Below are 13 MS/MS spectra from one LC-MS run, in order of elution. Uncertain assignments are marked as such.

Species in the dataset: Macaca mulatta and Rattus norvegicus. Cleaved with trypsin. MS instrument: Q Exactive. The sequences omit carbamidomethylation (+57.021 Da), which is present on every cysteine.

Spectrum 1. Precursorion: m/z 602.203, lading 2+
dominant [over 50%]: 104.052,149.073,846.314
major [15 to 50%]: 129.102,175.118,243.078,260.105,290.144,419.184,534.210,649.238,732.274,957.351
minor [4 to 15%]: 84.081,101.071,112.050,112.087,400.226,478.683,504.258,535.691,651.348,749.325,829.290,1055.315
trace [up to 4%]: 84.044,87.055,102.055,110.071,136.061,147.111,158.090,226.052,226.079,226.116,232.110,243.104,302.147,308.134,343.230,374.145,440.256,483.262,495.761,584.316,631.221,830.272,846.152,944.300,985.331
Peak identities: [(175.118, "y1"), (290.144, "y2"), (419.184, "y3"), (534.210, "y4"), (649.238, "y5"), (944.300, "y7"), (260.105, "b2"), (374.145, "b3"), (158.090, "y1-NH3"), (631.221, "y5-H2O"), (732.274, "y6-H3PO4"), (846.314, "y7-H3PO4"), (1055.315, "y8-NH3"), (243.078, "b2-NH3"), (232.110, "a2"), (84.044, "imm(E-H2O)"), (87.055, "imm(N)"), (101.071, "imm(Q)"), (102.055, "imm(E)"), (104.052, "imm(M)"), (112.087, "imm(R-NH3)")]
Shortlist:
#1 MQNT[+79.9663]DDEDR - 0.99
Matched intensity: 66%; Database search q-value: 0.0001; Protein: RNA polymerase-associated protein LEO1 (Leo1, Q641X2); Protein's organism: Rattus norvegicus; Precursor neutral mass: 1202.391 Da

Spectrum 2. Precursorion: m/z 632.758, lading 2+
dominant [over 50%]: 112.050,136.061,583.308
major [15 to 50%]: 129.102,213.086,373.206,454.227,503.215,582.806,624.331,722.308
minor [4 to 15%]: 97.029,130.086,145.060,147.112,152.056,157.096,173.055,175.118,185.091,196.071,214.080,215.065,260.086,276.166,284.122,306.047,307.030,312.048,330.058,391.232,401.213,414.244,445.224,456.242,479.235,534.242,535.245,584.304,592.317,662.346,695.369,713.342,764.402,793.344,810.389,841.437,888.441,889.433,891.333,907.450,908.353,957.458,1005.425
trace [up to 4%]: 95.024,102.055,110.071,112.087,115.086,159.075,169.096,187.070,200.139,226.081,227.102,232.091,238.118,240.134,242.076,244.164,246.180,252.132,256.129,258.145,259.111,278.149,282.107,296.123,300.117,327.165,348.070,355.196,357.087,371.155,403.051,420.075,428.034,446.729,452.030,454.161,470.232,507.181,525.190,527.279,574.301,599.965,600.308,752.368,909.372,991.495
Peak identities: [(147.112, "y1"), (373.206, "y3"), (722.308, "y6"), (793.344, "y7"), (1005.425, "y9"), (503.215, "y9(2+)"), (173.055, "b2"), (260.086, "b3"), (129.102, "y1-H2O"), (130.086, "y1-NH3"), (258.145, "y2-H2O"), (355.196, "y3-H2O"), (456.242, "y4-H3PO4"), (527.279, "y5-H3PO4"), (624.331, "y6-H3PO4"), (695.369, "y7-H3PO4"), (810.389, "y8-H3PO4"), (907.450, "y9-H3PO4"), (454.227, "y9-H3PO4(2+)"), (242.076, "b3-H2O"), (525.190, "b6-H2O"), (145.060, "a2"), (232.091, "a3"), (240.134, "internal-APA"), (282.107, "internal-SPD-H2O"), (284.122, "internal-PDA"), (300.117, "internal-SPD"), (371.155, "internal-SPDA"), (102.055, "imm(E)")]
Shortlist:
#1 DGSPDAPAT[+79.9663]PEK - 0.99
Matched intensity: 34%; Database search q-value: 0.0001; Protein: Microtubule-associated protein 2 (Map2, P15146); Protein's organism: Rattus norvegicus; Precursor neutral mass: 1263.501 Da

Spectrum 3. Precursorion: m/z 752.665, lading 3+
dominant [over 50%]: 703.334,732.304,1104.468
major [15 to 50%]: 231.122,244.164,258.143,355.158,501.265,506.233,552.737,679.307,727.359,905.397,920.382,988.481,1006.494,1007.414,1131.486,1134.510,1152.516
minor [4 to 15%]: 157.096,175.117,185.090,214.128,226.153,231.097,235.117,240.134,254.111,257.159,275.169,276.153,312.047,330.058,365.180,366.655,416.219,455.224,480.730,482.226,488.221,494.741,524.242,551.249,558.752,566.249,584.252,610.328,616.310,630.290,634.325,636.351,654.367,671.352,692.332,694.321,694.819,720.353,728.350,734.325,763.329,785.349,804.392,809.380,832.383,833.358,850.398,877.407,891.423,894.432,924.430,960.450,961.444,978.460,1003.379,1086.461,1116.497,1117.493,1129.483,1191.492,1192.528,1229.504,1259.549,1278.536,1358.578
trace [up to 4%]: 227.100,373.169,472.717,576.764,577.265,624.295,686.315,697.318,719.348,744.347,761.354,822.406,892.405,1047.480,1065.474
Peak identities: [(244.164, "y2"), (732.304, "y6"), (366.655, "y6(2+)"), (833.358, "y7"), (920.382, "y8"), (1007.414, "y9"), (1104.468, "y10"), (552.737, "y10(2+)"), (1191.492, "y11"), (1278.536, "y12"), (524.242, "b4"), (692.332, "b6"), (850.398, "b8"), (978.460, "b9"), (1152.516, "b11"), (576.764, "b11(2+)"), (226.153, "y2-H2O"), (157.096, "y3-H3PO4(2+)"), (634.325, "y6-H3PO4"), (822.406, "y8-H3PO4"), (455.224, "y9-H3PO4(2+)"), (1006.494, "y10-H3PO4"), (1086.461, "y10-H2O"), (185.090, "b3-H2O(2+)"), (506.233, "b4-H2O"), (254.111, "b4-NH3(2+)"), (761.354, "b7-H2O"), (832.383, "b8-H2O"), (960.450, "b9-H2O"), (480.730, "b9-H2O(2+)"), (1047.480, "b10-H2O"), (1134.510, "b11-H2O"), (231.097, "a2"), (235.117, "internal-HP"), (240.134, "internal-EK-H2O"), (258.143, "internal-EK"), (373.169, "internal-PSST"), (577.265, "b11(2+) isotope")]
Shortlist:
#1 EEKHPASAQSSPSSTPHSS[+79.9663]PK - 0.80
#2 EEKHPASAQSSPSSTPHS[+79.9663]SPK - 0.10
Precursor neutral mass: 2254.973 Da

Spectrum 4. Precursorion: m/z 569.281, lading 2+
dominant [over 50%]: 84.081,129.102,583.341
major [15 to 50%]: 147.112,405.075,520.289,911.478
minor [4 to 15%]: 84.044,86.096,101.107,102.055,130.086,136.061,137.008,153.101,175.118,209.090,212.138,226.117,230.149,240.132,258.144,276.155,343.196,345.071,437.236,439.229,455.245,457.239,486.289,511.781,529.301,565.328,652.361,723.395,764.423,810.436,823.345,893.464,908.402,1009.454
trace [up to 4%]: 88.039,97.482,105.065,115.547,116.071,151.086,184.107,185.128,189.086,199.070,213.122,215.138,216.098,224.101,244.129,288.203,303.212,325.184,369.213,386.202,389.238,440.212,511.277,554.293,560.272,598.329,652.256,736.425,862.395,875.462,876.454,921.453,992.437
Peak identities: [(147.112, "y1"), (276.155, "y2"), (389.238, "y3"), (486.289, "y4"), (583.341, "y5"), (908.402, "y8"), (1009.454, "y9"), (230.149, "b2"), (652.256, "b6"), (862.395, "b8"), (129.102, "y1-H2O"), (130.086, "y1-NH3"), (258.144, "y2-H2O"), (565.328, "y5-H2O"), (652.361, "y6-H3PO4"), (723.395, "y7-H3PO4"), (810.436, "y8-H3PO4"), (911.478, "y9-H3PO4"), (992.437, "y9-NH3"), (212.138, "b2-H2O"), (213.122, "b2-NH3"), (457.239, "b5-H3PO4"), (554.293, "b6-H3PO4"), (764.423, "b8-H3PO4"), (893.464, "b9-H3PO4"), (101.107, "a1"), (520.289, "parent-H3PO4(2+)"), (560.272, "parent-H2O(2+)"), (189.086, "internal-TS"), (437.236, "internal-PPLE"), (84.044, "imm(E-H2O)"), (84.081, "imm(K-NH3)"), (86.096, "imm(L/I)"), (102.055, "imm(E)")]
Shortlist:
#1 KTSAS[+79.9663]PPLEK - 0.98
Matched intensity: 77%; Precursor neutral mass: 1136.547 Da

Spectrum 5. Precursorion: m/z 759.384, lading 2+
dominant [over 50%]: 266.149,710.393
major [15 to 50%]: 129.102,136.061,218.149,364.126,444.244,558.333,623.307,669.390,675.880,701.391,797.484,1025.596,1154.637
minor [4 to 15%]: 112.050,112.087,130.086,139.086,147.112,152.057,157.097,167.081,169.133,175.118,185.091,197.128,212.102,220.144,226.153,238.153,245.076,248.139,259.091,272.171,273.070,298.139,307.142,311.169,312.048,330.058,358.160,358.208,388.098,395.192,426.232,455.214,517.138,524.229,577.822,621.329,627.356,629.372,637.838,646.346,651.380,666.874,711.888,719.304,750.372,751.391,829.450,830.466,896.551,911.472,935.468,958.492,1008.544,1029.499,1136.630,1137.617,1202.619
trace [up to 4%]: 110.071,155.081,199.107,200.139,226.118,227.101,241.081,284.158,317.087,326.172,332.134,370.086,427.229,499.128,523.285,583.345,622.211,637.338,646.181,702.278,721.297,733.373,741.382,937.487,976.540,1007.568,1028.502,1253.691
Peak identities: [(147.112, "y1"), (218.149, "y2"), (444.244, "y4"), (669.390, "y6"), (797.484, "y7"), (896.551, "y8"), (1025.596, "y9"), (1154.637, "y10"), (577.822, "y10(2+)"), (627.356, "y11(2+)"), (675.880, "y12(2+)"), (364.126, "b3"), (622.211, "b5"), (129.102, "y1-H2O"), (130.086, "y1-NH3"), (200.139, "y2-H2O"), (426.232, "y4-H2O"), (651.380, "y6-H2O"), (1136.630, "y10-H2O"), (1137.617, "y10-NH3"), (666.874, "y12-H2O(2+)"), (167.081, "b2-H3PO4"), (266.149, "b3-H3PO4"), (395.192, "b4-H3PO4"), (524.229, "b5-H3PO4"), (623.307, "b6-H3PO4"), (751.391, "b7-H3PO4"), (976.540, "b9-H3PO4"), (637.338, "b12-H3PO4(2+)"), (710.393, "parent-H3PO4(2+)"), (750.372, "parent-H2O(2+)"), (169.133, "internal-PV-CO"), (197.128, "internal-PV"), (199.107, "internal-PE-CO"), (226.153, "internal-KP"), (227.101, "internal-PE"), (241.081, "internal-EE-H2O"), (259.091, "internal-EE"), (298.139, "internal-PEA"), (326.172, "internal-PVE"), (358.160, "internal-VEE"), (455.214, "internal-PVEE"), (523.285, "internal-PKPEA"), (637.838, "b12-H3PO4(2+) isotope")]
Shortlist:
#1 S[+79.9663]PVEEVKPKPEAK - 0.99
Matched intensity: 63%; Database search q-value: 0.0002; Protein: Neurofilament medium polypeptide (Nefm, P12839); Protein's organism: Rattus norvegicus; Precursor neutral mass: 1516.753 Da

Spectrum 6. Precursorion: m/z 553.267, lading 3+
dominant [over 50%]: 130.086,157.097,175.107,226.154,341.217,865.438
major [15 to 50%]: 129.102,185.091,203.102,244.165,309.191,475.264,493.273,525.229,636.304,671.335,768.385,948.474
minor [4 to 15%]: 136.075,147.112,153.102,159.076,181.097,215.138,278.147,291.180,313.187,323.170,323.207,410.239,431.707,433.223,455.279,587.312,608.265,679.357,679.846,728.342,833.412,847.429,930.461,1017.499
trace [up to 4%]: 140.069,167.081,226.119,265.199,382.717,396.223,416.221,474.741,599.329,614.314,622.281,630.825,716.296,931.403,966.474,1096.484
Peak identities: [(147.112, "y1"), (244.165, "y2"), (341.217, "y3"), (614.314, "y6"), (671.335, "y7"), (768.385, "y8"), (865.438, "y9"), (433.223, "y9(2+)"), (636.304, "y12(2+)"), (728.342, "y14(2+)"), (203.102, "b2"), (129.102, "y1-H2O"), (130.086, "y1-NH3"), (226.154, "y2-H2O"), (323.207, "y3-H2O"), (847.429, "y9-H2O"), (948.474, "y10-H3PO4"), (474.741, "y10-H3PO4(2+)"), (587.312, "y12-H3PO4(2+)"), (630.825, "y13-H3PO4(2+)"), (679.357, "y14-H3PO4(2+)"), (185.091, "b2-H2O"), (175.107, "a2"), (313.187, "internal-SPK"), (410.239, "internal-PSPK"), (525.229, "internal-PPGSGE")]
Shortlist:
#1 TTPSPKT[+79.9663]PPGSGEPPK - 0.99
Matched intensity: 75%; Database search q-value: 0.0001; Precursor neutral mass: 1656.779 Da

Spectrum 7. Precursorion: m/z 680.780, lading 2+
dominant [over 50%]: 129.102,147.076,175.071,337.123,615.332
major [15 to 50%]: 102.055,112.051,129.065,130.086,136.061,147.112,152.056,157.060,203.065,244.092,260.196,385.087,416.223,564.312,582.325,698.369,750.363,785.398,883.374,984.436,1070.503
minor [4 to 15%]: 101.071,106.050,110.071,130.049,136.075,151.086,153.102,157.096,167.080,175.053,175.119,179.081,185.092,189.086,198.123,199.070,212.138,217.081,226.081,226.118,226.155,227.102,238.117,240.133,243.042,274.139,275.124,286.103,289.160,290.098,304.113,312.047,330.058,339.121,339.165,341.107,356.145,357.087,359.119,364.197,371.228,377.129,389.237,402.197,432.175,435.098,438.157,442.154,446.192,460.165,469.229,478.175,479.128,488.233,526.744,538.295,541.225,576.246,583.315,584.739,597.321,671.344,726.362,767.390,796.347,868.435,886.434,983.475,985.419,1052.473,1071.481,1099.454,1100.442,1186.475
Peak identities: [(147.112, "y1"), (260.196, "y2"), (389.237, "y3"), (615.332, "y5"), (796.347, "y6"), (883.374, "y7"), (984.436, "y8"), (1099.454, "y9"), (1186.475, "y10"), (175.071, "b2"), (377.129, "b4"), (478.175, "b5"), (129.102, "y1-H2O"), (130.086, "y1-NH3"), (371.228, "y3-H2O"), (597.321, "y5-H2O"), (698.369, "y6-H3PO4"), (785.398, "y7-H3PO4"), (541.225, "y9-H2O(2+)"), (584.739, "y10-H2O(2+)"), (157.060, "b2-H2O"), (244.092, "b3-H2O"), (359.119, "b4-H2O"), (460.165, "b5-H2O"), (147.076, "a2"), (286.103, "internal-SDT-H2O"), (290.098, "internal-SSD"), (304.113, "internal-SDT"), (356.145, "internal-PEE"), (469.229, "internal-PEEL"), (102.055, "imm(E)")]
Shortlist:
#1 SSSDTST[+79.9663]PEELK - 0.98
Matched intensity: 46%; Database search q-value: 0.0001; Precursor neutral mass: 1359.545 Da

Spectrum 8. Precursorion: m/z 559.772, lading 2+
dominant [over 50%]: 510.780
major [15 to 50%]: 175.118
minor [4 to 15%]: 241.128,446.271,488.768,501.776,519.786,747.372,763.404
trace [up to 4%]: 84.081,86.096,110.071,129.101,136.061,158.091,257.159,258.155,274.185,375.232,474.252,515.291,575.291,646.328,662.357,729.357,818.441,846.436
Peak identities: [(175.118, "y1"), (274.185, "y2"), (375.232, "y3"), (446.271, "y4"), (258.155, "b2"), (158.091, "y1-NH3"), (257.159, "y2-NH3"), (515.291, "y5-H3PO4"), (662.357, "y6-H3PO4"), (763.404, "y7-H3PO4"), (241.128, "b2-NH3"), (575.291, "b5-H3PO4"), (646.328, "b6-H3PO4"), (747.372, "b7-H3PO4"), (846.436, "b8-H3PO4"), (510.780, "parent-H3PO4(2+)")]
Shortlist:
#1 TRTFS[+79.9663]ATVR - 0.98
Matched intensity: 79%; Precursor neutral mass: 1117.529 Da

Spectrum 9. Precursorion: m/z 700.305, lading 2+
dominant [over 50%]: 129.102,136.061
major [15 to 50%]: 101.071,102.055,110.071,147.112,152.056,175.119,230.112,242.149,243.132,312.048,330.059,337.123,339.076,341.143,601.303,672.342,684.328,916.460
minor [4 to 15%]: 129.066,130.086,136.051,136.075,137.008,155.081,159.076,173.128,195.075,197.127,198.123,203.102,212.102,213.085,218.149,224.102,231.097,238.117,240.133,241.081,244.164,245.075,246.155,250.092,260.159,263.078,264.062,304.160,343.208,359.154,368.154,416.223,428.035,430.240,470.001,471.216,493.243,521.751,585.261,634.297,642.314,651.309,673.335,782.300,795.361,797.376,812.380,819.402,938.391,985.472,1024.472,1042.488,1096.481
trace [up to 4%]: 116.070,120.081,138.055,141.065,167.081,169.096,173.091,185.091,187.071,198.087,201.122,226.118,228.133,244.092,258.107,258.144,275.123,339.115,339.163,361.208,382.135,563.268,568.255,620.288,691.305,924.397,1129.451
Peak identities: [(175.119, "y1"), (246.155, "y2"), (343.208, "y3"), (430.240, "y4"), (601.303, "y6"), (672.342, "y7"), (819.402, "y8"), (916.460, "y9"), (159.076, "b2"), (493.243, "y10-H3PO4(2+)"), (521.751, "y11-H3PO4(2+)"), (141.065, "b2-H2O"), (651.309, "parent-H3PO4(2+)"), (120.081, "imm(F)")]
Shortlist:
#1 TGTGS[+79.9663]PFAGNSPAR - 0.99
Matched intensity: 17%; Precursor neutral mass: 1398.595 Da

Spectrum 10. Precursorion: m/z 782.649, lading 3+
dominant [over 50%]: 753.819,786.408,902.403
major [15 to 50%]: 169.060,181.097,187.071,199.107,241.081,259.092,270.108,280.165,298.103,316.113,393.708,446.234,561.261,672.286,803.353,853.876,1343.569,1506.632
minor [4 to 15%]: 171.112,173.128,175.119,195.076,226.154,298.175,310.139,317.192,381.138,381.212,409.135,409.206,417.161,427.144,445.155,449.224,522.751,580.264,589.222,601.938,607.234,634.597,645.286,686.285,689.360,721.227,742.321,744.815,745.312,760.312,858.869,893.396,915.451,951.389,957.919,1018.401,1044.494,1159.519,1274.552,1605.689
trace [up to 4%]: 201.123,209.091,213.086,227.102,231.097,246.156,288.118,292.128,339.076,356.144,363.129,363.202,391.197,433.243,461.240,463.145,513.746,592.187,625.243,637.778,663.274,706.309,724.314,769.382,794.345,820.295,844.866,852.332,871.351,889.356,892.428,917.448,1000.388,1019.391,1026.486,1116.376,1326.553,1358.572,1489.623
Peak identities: [(175.119, "y1"), (246.156, "y2"), (317.192, "y3"), (446.234, "y4"), (561.261, "y5"), (689.360, "y6"), (786.408, "y7"), (393.708, "y7(2+)"), (915.451, "y8"), (1044.494, "y9"), (522.751, "y9(2+)"), (1159.519, "y10"), (580.264, "y10(2+)"), (1274.552, "y11"), (637.778, "y11(2+)"), (951.389, "y16(2+)"), (187.071, "b2"), (316.113, "b3"), (445.155, "b4"), (742.321, "b7"), (769.382, "y7-NH3"), (449.224, "y8-H2O(2+)"), (1026.486, "y9-H2O"), (513.746, "y9-H2O(2+)"), (1343.569, "y12-H3PO4"), (672.286, "y12-H3PO4(2+)"), (1506.632, "y13-H3PO4"), (753.819, "y13-H3PO4(2+)"), (1605.689, "y14-H3PO4"), (803.353, "y14-H3PO4(2+)"), (853.876, "y15-H3PO4(2+)"), (902.403, "y16-H3PO4(2+)"), (169.060, "b2-H2O"), (298.103, "b3-H2O"), (427.144, "b4-H2O"), (625.243, "b6-H2O"), (724.314, "b7-H2O"), (288.118, "a3"), (417.161, "a4"), (171.112, "internal-PT-CO"), (173.128, "internal-TV-CO"), (181.097, "internal-PT-H2O"), (199.107, "internal-PT"), (201.123, "internal-TV"), (209.091, "internal-EP-H2O"), (226.154, "internal-PK"), (227.102, "internal-EP"), (231.097, "internal-EE-CO"), (241.081, "internal-EE-H2O"), (259.092, "internal-EE"), (280.165, "internal-PTV-H2O"), (298.175, "internal-PTV"), (356.144, "internal-EEP"), (461.240, "internal-PTVY")]
Shortlist:
#1 EGEEPTVYS[+79.9663]DDEEPKDEAAR - 0.99
Matched intensity: 78%; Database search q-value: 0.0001; Protein: Membrane-associated progesterone receptor component 1 (Pgrmc1, P70580); Protein's organism: Rattus norvegicus; Precursor neutral mass: 2344.925 Da

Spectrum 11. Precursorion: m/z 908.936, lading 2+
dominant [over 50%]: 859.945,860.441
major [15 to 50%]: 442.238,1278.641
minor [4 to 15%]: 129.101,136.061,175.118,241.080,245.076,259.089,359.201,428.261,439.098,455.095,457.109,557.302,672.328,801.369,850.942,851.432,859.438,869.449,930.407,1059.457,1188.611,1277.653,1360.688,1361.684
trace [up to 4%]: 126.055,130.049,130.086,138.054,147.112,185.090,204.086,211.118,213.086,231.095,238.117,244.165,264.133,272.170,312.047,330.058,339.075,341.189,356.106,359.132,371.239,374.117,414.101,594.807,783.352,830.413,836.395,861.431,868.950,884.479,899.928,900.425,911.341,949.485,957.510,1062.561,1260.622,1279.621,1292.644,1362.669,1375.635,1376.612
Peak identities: [(175.118, "y1"), (359.201, "y3"), (1375.635, "y12"), (442.238, "b4"), (836.395, "b8"), (949.485, "b9"), (1062.561, "b10"), (341.189, "y3-H2O"), (1277.653, "y12-H3PO4"), (211.118, "b2-NH3"), (1360.688, "b13-H3PO4"), (859.945, "parent-H3PO4(2+)"), (899.928, "parent-H2O(2+)"), (900.425, "parent-NH3(2+)"), (860.441, "parent-H3PO4(2+) isotope"), (1361.684, "b13-H3PO4 isotope")]
Shortlist:
#1 ARVDHGAEIITQS[+79.9663]PSR - 0.85
Matched intensity: 55%; Protein: Microtubule-associated protein 2 (Map2, P15146); Protein's organism: Rattus norvegicus; Precursor neutral mass: 1815.857 Da

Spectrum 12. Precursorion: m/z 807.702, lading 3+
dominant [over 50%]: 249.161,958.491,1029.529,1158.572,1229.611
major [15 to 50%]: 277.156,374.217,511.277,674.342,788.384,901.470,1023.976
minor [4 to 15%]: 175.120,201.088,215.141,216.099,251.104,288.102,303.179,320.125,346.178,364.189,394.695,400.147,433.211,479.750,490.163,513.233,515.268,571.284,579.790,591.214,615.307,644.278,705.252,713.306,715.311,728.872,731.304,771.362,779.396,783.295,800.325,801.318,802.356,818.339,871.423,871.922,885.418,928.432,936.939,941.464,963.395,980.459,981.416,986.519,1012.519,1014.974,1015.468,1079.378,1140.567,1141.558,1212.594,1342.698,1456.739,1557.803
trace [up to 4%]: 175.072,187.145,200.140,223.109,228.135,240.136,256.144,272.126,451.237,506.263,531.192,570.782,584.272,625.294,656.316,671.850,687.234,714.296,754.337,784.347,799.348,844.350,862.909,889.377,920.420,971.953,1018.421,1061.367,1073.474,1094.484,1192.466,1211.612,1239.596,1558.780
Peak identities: [(175.120, "y1"), (303.179, "y2"), (374.217, "y3"), (228.135, "b3"), (901.470, "y8-H3PO4"), (981.416, "y8-H2O"), (451.237, "y8-H3PO4(2+)"), (1211.612, "b12-H3PO4"), (200.140, "a3")]
Shortlist:
#1 GLGT[+79.9663]DEESILTLLTS[+79.9663]RSNAQR - 0.15
#2 GLGT[+79.9663]DEESILTLLTSRS[+79.9663]NAQR - 0.15
#3 GLGTDEES[+79.9663]ILTLLTS[+79.9663]RSNAQR - 0.10
#4 GLGT[+79.9663]DEESILTLLT[+79.9663]SRSNAQR - 0.10
Precursor neutral mass: 2420.084 Da

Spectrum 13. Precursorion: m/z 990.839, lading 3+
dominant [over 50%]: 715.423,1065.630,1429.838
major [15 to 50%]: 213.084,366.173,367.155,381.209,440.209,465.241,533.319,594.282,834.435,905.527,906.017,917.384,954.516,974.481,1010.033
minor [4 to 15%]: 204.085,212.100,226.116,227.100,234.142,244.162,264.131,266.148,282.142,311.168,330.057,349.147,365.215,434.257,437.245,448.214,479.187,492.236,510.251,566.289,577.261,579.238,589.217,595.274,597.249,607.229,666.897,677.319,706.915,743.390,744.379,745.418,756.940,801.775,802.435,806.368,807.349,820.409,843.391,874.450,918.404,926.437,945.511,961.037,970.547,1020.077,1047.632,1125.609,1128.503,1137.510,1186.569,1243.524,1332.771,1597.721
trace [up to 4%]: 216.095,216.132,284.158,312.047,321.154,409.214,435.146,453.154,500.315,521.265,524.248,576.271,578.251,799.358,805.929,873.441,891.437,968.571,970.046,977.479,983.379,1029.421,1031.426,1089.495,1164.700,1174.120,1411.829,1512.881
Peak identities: [(234.142, "y2"), (434.257, "y4"), (715.423, "y7"), (968.571, "y9"), (1065.630, "y10"), (533.319, "y10(2+)"), (1164.700, "y11"), (666.897, "y13(2+)"), (1429.838, "y14"), (805.929, "y15(2+)"), (954.516, "y18(2+)"), (1174.120, "y22(2+)"), (216.132, "y2-H2O"), (1411.829, "y14-H2O"), (706.915, "y14-NH3(2+)"), (1512.881, "y15-H3PO4"), (756.940, "y15-H3PO4(2+)"), (905.527, "y18-H3PO4(2+)"), (945.511, "y18-H2O(2+)"), (970.046, "y19-H3PO4(2+)"), (1010.033, "y19-H2O(2+)"), (453.154, "b4-NH3"), (607.229, "b6-NH3"), (917.384, "b9-NH3"), (266.148, "internal-PPA"), (311.168, "internal-PNV"), (365.215, "internal-PPAV"), (366.173, "internal-PGPN"), (367.155, "internal-PDPG"), (440.209, "internal-PNVE"), (465.241, "internal-PGPNV"), (479.187, "internal-PSIT[+79.9663]"), (578.251, "internal-PDPGPN"), (594.282, "internal-PGPNVE")]
Shortlist:
#1 QEPDPGPNVEPSIT[+79.9663]PPAVPPRAPISLSK - 0.90
Matched intensity: 53%; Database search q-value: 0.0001; Precursor neutral mass: 2969.495 Da